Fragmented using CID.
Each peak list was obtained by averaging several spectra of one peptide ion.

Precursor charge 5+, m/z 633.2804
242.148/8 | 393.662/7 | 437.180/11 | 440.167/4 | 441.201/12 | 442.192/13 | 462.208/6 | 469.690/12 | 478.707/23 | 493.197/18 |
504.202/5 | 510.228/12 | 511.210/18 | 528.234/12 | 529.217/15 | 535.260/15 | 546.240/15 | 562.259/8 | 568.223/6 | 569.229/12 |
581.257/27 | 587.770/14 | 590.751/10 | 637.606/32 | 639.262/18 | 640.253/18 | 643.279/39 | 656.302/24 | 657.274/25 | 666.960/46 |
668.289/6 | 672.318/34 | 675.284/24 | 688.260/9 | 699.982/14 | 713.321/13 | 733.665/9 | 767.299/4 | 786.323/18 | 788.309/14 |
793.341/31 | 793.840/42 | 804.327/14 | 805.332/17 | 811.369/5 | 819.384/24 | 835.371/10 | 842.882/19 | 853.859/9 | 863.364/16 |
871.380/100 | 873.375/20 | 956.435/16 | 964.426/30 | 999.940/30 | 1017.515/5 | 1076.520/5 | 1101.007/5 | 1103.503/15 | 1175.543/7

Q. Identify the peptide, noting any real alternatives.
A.
  QASATSEEC(cam)TVAWGVC(cam)NHAFHFHC(cam)ISR (prob. 0.99)

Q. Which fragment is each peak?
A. 441.20 b5-18 | 442.19 b5-17 | 528.23 b6-18 | 529.22 y12^3 | 535.26 y4 | 546.24 b6 | 562.26 y13^3 | 581.26 y14^3 | 587.77 y9^2 | 643.28 y15^3 | 656.30 y10^2 | 657.27 b7-18 | 666.96 y16^3 | 672.32 y5 | 675.28 b7 | 699.98 y17^3 | 713.32 y11^2 | 733.67 y18^3 | 786.32 b8-18 | 793.34 y12^2 | 793.84 y12^2 iso1 | 804.33 b8 | 819.38 y6 | 842.88 y13^2 | 871.38 y14^2 | 956.44 y7 | 964.43 y15^2 | 999.94 y16^2 | 1103.50 y8

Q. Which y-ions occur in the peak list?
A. y4, y5, y6, y7, y8, y9, y10, y11, y12, y13, y14, y15, y16, y17 and y18.

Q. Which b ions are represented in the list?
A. b6, b7 and b8.